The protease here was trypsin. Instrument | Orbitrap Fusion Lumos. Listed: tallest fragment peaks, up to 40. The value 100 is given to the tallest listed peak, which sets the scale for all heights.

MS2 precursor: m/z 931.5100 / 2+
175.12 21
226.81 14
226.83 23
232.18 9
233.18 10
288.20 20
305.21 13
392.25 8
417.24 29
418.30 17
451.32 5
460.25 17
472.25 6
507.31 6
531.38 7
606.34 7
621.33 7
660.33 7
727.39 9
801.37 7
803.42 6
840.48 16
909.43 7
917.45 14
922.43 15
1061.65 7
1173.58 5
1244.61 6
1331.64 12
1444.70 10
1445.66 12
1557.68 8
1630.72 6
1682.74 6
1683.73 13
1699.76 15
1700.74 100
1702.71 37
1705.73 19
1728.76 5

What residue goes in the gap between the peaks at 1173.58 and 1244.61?
The peaks are 71.03 apart, matching alanine (A) with residue mass 71.04.

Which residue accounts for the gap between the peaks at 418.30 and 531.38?
The observed gap, 113.08, agrees with the residue mass of leucine or isoleucine (L/I), 113.08.

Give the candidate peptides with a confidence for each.
1) [TMTpro]-LISAGTTLPEDVADR (0.99)

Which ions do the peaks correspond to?
175.12  y1
460.25  y4
801.37  y7
1173.58  y11
1244.61  y12
1331.64  y13
418.30  b1
531.38  b2
1061.65  b8
305.21  cleaved tag